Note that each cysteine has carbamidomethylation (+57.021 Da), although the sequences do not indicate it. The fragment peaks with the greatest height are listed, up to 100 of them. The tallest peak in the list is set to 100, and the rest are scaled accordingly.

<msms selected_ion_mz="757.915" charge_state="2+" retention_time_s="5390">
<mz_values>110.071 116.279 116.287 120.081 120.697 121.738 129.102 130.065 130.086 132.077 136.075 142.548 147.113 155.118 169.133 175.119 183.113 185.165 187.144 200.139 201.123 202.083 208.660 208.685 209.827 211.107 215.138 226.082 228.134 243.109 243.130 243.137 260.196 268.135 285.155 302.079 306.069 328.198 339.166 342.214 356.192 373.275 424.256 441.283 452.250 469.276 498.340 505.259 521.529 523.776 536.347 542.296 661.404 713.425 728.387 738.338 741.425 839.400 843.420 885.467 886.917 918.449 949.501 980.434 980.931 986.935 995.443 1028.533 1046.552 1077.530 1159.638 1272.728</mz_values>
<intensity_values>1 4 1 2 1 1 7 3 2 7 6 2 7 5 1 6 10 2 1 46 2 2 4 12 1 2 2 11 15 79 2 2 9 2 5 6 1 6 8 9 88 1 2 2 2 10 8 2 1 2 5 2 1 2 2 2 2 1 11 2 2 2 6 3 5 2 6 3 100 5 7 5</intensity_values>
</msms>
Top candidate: NQLIPPTFVSVDGK (90%)
Mods: none
Molecular formula: C69H111N17O21
Monoisotopic mass: 1513.8140 Da
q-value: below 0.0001
Species: Liquorilactobacillus hordei
Precursor neutral mass: 1513.815 Da
Residues whose order the peaks leave open: N1-Q2, P6-V9, S10-G13
Peak assignments: [(120.081, "imm F"), (129.102, "y1-H2O"), (130.086, "y1-NH3"), (147.113, "y1"), (226.082, "b2-NH3"), (243.109, "b2"), (328.198, "a3"), (339.166, "b3-NH3"), (356.192, "b3"), (441.283, "a4"), (452.250, "b4-NH3"), (469.276, "b4"), (505.259, "y5"), (523.776, "y10^2"), (542.296, "internal PPTFV"), (949.501, "y9"), (1028.533, "y10-H2O"), (1046.552, "y10"), (1159.638, "y11"), (1272.728, "y12")]

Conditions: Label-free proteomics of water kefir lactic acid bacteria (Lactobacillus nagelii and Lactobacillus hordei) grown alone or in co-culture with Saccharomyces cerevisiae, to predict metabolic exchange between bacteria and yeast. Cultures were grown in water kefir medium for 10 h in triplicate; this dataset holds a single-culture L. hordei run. Experimental condition: organism: Liquorilactobacillus hordei; strain: TMW 1.1822; material: whole culture cells; treatment: none (single culture); time: 10 hour; medium: water kefir medium. Peptides were generated by digestion with trypsin. The spectra come from Q Exactive HF, and fragmentation was by HCD.